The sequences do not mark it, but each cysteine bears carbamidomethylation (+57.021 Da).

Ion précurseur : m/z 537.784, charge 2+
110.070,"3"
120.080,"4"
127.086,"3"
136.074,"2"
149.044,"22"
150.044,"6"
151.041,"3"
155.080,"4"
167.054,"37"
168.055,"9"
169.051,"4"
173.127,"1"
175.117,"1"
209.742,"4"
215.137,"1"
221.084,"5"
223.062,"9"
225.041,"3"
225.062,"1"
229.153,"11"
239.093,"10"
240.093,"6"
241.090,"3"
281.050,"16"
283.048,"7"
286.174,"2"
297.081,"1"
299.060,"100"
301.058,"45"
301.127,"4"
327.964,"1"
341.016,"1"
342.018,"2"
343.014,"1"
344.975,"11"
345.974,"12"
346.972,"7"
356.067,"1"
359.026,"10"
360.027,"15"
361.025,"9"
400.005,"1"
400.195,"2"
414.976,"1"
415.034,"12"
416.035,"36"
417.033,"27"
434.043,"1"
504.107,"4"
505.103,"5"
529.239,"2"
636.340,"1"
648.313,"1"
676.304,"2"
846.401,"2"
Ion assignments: y2 +PL at 229.153, y3 +G at 286.174, b2 +YH at 301.127, b3 +V at 400.195, b4 +E at 529.239, b5 +F at 676.304, b7 +LG at 846.401, a5 at 648.313, imm. H at 110.070, imm. F at 120.080, imm. Y at 136.074
Candidate: YHVEFLGPL (confidence 0.80) or none of these (confidence 0.20)
Observed mass: 1073.553 Da

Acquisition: Digestion was done with trypsin. Analysis was carried out on Q Exactive HF-X.